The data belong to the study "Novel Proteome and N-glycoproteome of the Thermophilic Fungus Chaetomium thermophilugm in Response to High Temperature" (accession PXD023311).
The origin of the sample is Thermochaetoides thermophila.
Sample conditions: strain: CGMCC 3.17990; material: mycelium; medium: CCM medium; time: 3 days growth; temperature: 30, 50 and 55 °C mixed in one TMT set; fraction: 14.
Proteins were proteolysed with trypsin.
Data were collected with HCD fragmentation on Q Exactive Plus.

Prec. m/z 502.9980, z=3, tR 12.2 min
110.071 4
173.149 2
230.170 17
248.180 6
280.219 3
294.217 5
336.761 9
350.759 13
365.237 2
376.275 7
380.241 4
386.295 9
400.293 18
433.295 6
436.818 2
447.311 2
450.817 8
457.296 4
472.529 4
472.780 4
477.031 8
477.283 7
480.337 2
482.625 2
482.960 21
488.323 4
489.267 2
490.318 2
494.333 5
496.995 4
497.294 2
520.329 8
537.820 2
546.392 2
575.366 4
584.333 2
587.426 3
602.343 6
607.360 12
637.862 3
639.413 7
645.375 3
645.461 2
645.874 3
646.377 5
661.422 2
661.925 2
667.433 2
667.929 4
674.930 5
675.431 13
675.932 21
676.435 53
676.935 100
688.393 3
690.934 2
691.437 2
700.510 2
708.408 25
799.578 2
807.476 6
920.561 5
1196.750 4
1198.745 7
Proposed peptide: (tmt)-K(tmt)LVTSSGK(tmt)
Conf.: high
PTMs: a TMT 6/10/11-plex tag on the N-terminus, a TMT 6/10/11-plex tag on K1 and a TMT 6/10/11-plex tag on K8; Elemental formula: C59[13C]12H126N13[15N]3O18; Intensity explained: 29%; Bond coverage: 7 of 7; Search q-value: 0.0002; Neutral mass: 1505.972 Da; Residues the ladder does not order: none
What each peak is: 230.17 cleaved tag; 294.22 b1^2; 350.76 b2^2; 376.28 y1; 400.29 b3^2; 433.30 y2; 450.82 b4^2; 494.33 b5^2; 497.00 prec-18^3; 520.33 y3; 587.43 b1; 607.36 y4; 700.51 b2; 708.41 y5; 799.58 b3; 807.48 y6; 920.56 y7